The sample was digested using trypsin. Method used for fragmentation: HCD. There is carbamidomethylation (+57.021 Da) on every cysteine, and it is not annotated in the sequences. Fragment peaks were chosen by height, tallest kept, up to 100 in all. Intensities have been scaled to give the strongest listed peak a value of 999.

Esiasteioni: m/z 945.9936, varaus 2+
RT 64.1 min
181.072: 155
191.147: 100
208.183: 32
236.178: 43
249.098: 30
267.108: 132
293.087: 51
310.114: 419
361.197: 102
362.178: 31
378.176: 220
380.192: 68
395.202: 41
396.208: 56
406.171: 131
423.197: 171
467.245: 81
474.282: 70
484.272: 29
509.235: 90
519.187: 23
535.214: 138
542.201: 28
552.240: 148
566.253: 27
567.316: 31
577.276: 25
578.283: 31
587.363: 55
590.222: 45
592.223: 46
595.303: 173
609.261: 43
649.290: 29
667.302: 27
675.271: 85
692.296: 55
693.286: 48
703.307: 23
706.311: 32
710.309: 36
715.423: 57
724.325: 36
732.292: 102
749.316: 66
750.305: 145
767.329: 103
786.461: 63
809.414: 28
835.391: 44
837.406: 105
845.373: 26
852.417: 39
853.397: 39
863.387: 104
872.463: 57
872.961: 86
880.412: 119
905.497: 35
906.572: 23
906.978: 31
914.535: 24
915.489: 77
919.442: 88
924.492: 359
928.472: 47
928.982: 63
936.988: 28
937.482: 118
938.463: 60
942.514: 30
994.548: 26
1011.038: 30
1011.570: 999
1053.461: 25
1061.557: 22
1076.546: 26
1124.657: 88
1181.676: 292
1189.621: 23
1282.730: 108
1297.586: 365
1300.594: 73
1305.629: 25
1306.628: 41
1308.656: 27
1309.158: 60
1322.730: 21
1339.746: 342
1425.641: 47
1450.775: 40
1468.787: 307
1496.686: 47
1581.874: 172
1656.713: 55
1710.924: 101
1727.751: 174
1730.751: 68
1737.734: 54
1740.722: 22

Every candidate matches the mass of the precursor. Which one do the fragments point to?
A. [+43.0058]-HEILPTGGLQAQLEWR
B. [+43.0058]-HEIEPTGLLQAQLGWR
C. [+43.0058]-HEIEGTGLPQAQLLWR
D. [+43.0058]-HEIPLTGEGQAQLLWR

Choose C, [+43.0058]-HEIEGTGLPQAQLLWR. Matched b and y ions per candidate: 7 for A, 10 for B, 21 for C and 12 for D.

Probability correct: 99%
Peak identities: b1 (181.07) | b2 (310.11) | y2 (361.20) | a3 (395.20) | b3 (423.20) | y3 (474.28) | b4 (552.24) | y4 (587.36) | b5 (609.26) | b6-H2O (692.30) | b6 (710.31) | y5 (715.42) | b7-H2O (749.32) | b7 (767.33) | y6 (786.46) | a8 (852.42) | b8 (880.41) | prec-H2O^2 (936.99) | prec-NH3^2 (937.48) | y8-NH3 (994.55) | y8 (1011.57) | y9 (1124.66) | y10 (1181.68) | y11 (1282.73) | y12-NH3 (1322.73) | y12 (1339.75) | y13-H2O (1450.78) | y13 (1468.79) | y14 (1581.87) | y15 (1710.92)